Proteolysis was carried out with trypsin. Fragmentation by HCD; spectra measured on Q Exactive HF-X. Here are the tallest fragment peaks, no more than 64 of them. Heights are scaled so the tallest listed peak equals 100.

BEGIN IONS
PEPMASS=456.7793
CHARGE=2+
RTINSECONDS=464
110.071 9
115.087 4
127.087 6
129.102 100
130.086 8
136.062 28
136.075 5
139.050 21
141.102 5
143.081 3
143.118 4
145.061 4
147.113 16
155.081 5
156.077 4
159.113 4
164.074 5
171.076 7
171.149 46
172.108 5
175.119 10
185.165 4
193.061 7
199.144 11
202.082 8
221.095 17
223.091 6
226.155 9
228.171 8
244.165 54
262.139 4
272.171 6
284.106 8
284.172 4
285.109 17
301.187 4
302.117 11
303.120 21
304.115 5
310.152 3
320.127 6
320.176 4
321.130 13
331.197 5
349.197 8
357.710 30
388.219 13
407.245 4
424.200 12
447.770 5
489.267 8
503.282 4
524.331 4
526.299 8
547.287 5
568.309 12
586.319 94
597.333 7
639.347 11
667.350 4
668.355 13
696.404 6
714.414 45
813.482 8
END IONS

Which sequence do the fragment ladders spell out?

A neutral mass of 911.544 Da follows from the precursor at m/z 456.7793 with charge 2+.

Series: y; read from: C-terminus; start: water plus a proton (19.018):
y1 147.113: +128.095 = K
y3 331.197: +184.084 = a gap that fits P + S (order open)
y4 388.219: +57.022 = G
y5 489.267: +101.048 = T
y6 586.319: +97.052 = P
y7 714.414: +128.095 = K
y8 813.482: +99.068 = V
From the last y ion up to MH+: 99.07 = V

Putting the steps together: VVKPTG<gap 184.084>K. This is not a full sequence.

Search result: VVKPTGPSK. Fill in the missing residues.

The gap of 184.084 is PS, calculated 184.085.
The peptide's calculated mass is 911.544 Da.

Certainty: 0.95
Ion assignments:
- y1, 147.11
- y3, 331.20
- y4, 388.22
- y5, 489.27
- y6, 586.32
- y7, 714.41
- y7^2, 357.71
- y8, 813.48
- y8^2, 407.25
- b2, 199.14
- y1-H2O, 129.10
- y1-NH3, 130.09
- y6-H2O, 568.31
- y7-H2O, 696.40
- y7-NH3^2, 349.20
- a2, 171.15
- p-H2O^2, 447.77